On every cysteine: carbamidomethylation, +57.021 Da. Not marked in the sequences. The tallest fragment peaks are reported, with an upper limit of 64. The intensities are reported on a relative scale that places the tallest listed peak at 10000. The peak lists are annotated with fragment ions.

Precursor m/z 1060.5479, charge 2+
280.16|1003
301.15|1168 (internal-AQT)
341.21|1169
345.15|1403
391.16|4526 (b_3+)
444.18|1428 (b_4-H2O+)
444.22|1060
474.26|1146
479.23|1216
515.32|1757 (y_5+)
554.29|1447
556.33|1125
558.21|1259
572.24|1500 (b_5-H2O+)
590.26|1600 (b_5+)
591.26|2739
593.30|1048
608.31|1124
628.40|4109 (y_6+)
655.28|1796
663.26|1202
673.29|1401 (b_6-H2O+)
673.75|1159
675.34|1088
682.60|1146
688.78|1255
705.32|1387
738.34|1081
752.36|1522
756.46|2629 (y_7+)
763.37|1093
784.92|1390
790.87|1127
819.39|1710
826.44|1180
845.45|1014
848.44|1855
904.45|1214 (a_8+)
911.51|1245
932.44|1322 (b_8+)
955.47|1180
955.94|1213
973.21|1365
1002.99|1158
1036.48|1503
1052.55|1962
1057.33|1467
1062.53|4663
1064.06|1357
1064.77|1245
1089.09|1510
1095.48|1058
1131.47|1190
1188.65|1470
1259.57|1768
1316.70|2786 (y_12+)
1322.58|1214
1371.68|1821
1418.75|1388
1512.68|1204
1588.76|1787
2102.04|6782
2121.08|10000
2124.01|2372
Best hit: ENFAQTLQETTTQLTGPLK
Probability correct: 90%
Precursor mass error: +0.7 ppm
Explained intensity: 22%
Cleavages seen: 7 of 18
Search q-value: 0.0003
Organism: Mus musculus
Stretches of unproven order: E1-F3, A4-Q5, T6-L7, E9-T12, T15-K19

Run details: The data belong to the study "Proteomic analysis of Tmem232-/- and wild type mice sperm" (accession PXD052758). The sample comes from Mus musculus. Conditions of this sample: material: sperm from caudal epididymis; time: 8 weeks old; multiplexed genotypes: Tmem232 knockout and wild type. Proteolysis: trypsin. Instrument of acquisition: timsTOF Pro. These are deconvoluted peaks, so an ion of higher charge, the precursor included, can appear at its 1+ m/z.